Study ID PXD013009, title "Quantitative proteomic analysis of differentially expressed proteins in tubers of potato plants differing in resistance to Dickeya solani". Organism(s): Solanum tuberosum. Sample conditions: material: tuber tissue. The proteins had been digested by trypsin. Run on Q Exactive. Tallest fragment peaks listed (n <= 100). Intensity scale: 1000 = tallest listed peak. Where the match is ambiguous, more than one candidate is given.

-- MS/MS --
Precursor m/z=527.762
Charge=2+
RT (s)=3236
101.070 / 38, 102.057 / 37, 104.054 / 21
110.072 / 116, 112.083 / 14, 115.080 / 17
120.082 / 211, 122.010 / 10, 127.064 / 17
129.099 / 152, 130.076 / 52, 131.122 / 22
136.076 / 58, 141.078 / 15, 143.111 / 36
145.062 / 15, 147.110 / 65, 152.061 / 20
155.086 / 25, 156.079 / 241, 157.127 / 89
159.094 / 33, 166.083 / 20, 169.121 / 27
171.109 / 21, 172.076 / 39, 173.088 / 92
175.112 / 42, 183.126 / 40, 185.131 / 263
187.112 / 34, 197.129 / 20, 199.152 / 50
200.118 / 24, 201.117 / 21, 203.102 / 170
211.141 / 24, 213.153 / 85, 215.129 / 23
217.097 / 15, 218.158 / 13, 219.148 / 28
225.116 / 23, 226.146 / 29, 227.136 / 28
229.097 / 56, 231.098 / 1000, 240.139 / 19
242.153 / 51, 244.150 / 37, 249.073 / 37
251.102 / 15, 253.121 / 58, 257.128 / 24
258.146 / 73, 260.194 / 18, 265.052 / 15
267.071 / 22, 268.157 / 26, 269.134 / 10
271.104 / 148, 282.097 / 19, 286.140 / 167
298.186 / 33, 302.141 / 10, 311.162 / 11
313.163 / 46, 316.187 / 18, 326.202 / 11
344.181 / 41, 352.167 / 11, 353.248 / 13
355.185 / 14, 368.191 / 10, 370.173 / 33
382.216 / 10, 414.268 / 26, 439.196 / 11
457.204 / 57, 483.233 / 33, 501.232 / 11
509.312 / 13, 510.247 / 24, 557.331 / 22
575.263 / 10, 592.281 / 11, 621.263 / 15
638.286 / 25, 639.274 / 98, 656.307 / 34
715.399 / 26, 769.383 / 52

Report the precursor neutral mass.
The value is 1053.509 Da, the product of (m/z − 1.00728) and 2.

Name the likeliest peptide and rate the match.
DGLLQASVDH
Confidence: near certain, 99%

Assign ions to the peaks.
y1 156.079; b3 286.140; y2 271.104; Imm-H 110.072; y6-NH3 639.274; a3 258.146; y4 457.204; y7 769.383; Imm-Q 101.070; y6 656.307; y3 370.173; y6-H2O 638.286; a2 145.062; y3-H2O 352.167; y4-H2O 439.196

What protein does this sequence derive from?
Band 7 domain-containing protein (KY290_028893, A0ABQ7UL51), residues 295 to 304; it is shared, with other genes numbering 1.

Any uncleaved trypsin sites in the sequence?
None present.